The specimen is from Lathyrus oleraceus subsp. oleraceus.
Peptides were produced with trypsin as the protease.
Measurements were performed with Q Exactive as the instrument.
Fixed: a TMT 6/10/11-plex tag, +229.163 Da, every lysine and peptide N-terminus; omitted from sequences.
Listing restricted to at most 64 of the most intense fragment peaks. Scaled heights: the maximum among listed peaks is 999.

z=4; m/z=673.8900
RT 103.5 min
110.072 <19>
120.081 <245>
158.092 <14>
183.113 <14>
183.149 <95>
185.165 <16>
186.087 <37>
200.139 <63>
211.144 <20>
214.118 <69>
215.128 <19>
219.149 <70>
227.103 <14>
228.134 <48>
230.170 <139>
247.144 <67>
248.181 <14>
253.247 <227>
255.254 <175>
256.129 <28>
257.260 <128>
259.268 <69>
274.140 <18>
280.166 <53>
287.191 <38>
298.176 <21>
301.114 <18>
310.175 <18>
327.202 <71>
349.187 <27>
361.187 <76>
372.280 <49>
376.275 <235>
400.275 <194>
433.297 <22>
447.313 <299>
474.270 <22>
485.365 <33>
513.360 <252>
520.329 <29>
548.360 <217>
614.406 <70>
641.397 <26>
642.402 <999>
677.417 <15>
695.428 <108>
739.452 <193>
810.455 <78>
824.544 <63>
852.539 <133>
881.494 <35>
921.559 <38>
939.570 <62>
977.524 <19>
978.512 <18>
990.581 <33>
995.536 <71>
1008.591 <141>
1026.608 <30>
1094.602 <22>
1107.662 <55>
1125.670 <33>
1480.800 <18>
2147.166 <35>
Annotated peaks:
ion	m/z
y(1) +K	376.275
y(2) +A	447.313
y(3) +T	548.360
y(4) +F	695.428
y(5) +D	810.455
y(6) +A	881.494
y(7) +N	995.536
y(8) +V	1094.602
b(1) +G	287.191
b(2) +L	400.275
b(3) +I	513.360
b(4) +E	642.402
b(5) +P	739.452
b(6) +I	852.539
b(7) +S	939.570
b(8) +S	1026.608
b(9) +V	1125.670
y(4)-H2O	677.417
y(7)-H2O	977.524
y(7)-NH3	978.512
b(7)-H2O	921.559
b(8)-H2O	1008.591
b(9)-H2O	1107.662
a(2)	372.280
a(3)	485.365
a(4)	614.406
a(6)	824.544
internal NA-CO	158.092
internal PI-CO	183.149
internal NA	186.087
internal NL-CO	200.139
internal PI	211.144
internal VN	214.118
internal VF-CO	219.149
internal EP	227.103
internal NL	228.134
internal VF	247.144
internal SSV-H2O	256.129
internal SSV	274.140
internal PIS-H2O	280.166
internal PIS	298.176
internal NAD	301.114
internal VNL	327.202
internal FVN	361.187
internal FVNL	474.270
immonium F	120.081
cleaved tag	230.170
Proposed sequence: GLIEPISSVFVNLVNADFTAK [high]
Mods: only the fixed ones
Formula: C119[13C]8H204N26[15N]2O35
Precursor error: +2.1 ppm
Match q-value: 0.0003
Measured neutral mass: 2691.531 Da